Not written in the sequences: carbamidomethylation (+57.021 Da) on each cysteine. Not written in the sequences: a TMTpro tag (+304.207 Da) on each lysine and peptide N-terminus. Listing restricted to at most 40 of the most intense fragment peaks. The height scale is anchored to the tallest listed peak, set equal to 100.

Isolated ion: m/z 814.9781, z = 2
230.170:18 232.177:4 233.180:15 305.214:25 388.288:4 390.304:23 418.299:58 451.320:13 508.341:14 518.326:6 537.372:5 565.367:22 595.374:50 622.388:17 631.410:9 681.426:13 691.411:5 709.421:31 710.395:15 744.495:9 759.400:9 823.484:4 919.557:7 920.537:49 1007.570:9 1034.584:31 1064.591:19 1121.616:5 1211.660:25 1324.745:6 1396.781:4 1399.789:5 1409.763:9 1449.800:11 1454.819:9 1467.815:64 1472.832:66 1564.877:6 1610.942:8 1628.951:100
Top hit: LFGSPLDSGK [99%]
PTMs: only the fixed ones | Mass error: -0.9 ppm | Backbone bonds with an ion: 9 of 9 | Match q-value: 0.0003 | Measured neutral mass: 1627.942 Da | Order not shown by the fragments: none
Assigned peaks: 305.214: cleaved tag, 390.304: a1, 418.299: b1, 451.320: y1, 508.341: y2, 537.372: a2, 565.367: b2, 595.374: y3, 622.388: b3, 681.426: a4, 691.411: b4-H2O, 709.421: b4, 710.395: y4, 823.484: y5, 919.557: b6, 920.537: y6, 1007.570: y7, 1034.584: b7, 1064.591: y8, 1121.616: b8, 1211.660: y9, 1628.951: precursor

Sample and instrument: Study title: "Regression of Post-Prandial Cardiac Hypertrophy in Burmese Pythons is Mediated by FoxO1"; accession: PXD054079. Organism(s): Python bivittatus. The digesting enzyme was trypsin. The mass spectrometer used for acquisition was Q Exactive HF-X. Fragment peaks have been charge-reduced to 1+ wherever their charge could be determined.